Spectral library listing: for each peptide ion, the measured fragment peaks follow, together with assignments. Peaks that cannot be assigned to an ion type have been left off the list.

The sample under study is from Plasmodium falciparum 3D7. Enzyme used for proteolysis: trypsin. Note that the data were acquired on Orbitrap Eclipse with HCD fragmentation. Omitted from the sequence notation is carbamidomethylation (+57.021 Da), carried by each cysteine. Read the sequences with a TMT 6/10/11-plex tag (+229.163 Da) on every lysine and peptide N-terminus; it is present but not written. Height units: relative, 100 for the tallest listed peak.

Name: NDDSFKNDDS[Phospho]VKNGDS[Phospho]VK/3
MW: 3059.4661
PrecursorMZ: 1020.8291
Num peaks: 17
230.1700 100 intact tag
316.2181 3 a1
344.2133 6 b1
376.2758 25 y1
459.2400 9 b2
475.3443 6 y2
544.3663 7 y3-H3PO4
574.2673 15 b3
659.3913 2 y4-H3PO4
661.2990 3 b4
716.4144 5 y5-H3PO4
808.3693 2 b5
830.4565 3 y6-H3PO4
1165.6248 2 b6
1394.6954 3 b8
1509.7222 2 b9
1510.7201 3 b9 M+1
ID confidence: very high

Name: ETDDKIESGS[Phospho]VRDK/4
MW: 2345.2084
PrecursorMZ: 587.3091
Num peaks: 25
230.1702 56 intact tag
324.2058 3 y3(2+)
331.2181 4 a1
359.2131 8 b1
373.7401 14 y4(2+)
376.2761 21 y1
480.2777 10 y7-H3PO4(2+)
491.3032 15 y2
524.2900 13 b5(2+)
544.7991 3 y8-H3PO4(2+)
562.8157 55 p-H3PO4(4+)
563.0663 100 p-H3PO4(4+) M+1
575.2882 17 b3
580.8326 6 b6(2+)
601.3409 4 y9-H3PO4(2+)
630.3779 8 y3-NH3
645.3537 11 b7(2+)
688.8701 4 b8(2+)
689.3707 5 internal TDDK
690.3151 19 b4
701.4073 4 internal DDKI
717.3826 3 b9(2+)
751.8922 4 b10-H3PO4(2+)
752.3934 5 b10-H3PO4(2+) M+1
1088.5900 3 y8-H3PO4
ID confidence: high